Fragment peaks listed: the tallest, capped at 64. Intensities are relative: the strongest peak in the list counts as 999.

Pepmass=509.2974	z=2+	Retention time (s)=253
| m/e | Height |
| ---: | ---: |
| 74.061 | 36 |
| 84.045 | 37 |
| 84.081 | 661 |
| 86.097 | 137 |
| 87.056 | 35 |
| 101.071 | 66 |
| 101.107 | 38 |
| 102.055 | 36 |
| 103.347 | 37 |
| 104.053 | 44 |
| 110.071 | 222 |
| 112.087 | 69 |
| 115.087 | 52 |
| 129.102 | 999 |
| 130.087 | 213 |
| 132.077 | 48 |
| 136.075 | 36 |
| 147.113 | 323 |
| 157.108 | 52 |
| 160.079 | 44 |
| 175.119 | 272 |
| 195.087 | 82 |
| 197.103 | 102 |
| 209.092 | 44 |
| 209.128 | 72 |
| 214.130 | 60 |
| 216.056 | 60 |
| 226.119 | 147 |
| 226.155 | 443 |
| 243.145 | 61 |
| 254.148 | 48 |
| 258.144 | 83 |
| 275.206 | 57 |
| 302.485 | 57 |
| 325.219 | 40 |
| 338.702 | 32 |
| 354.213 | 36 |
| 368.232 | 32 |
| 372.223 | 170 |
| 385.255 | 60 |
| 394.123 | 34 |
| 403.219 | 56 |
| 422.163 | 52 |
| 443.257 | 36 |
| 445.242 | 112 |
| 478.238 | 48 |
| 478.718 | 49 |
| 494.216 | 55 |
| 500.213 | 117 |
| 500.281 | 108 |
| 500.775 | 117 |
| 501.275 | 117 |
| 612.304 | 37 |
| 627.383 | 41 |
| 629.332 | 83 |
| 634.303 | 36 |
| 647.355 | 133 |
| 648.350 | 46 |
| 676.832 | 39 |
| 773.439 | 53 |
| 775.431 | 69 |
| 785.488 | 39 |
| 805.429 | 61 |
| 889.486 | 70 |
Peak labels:
147.11,y1 +K
372.22,y3 +PQ
443.26,y4 +A
500.28,y5 +G
647.36,y6 +F
889.49,y8 +NK
445.24,y8^2
243.15,b2 +KN
129.10,y1-H2O
130.09,y1-NH3
258.14,y2-NH3
226.12,b2-NH3
354.21,b3-NH3
501.28,b4-NH3
629.33,b6-NH3
101.11,a1
500.78,parent-NH3^2
84.05,imm. Q-NH3
84.08,imm. K-NH3
87.06,imm. N
101.07,imm. Q
Top hit: KNKFGAPQK - 99%
PTMs: none
Elemental formula: C46H76N14O12
Monoisotopic mass: 1016.5767 Da
Backbone bonds with an ion: 7 of 8
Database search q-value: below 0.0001
Taxon: Rattus norvegicus
Neutral mass: 1016.580 Da
Residues the ladder does not order: P7-Q8

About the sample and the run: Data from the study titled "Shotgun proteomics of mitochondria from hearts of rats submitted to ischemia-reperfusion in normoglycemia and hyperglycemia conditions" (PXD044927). The sample was sourced from Rattus norvegicus. Experimental condition: material: cardiac mitochondria; treatment: ex vivo ischemia-reperfusion; medium: hyperglycemic Krebs-Henseleit buffer. The proteins underwent trypsin digestion. Tandem mass spectra were obtained on Q Exactive HF.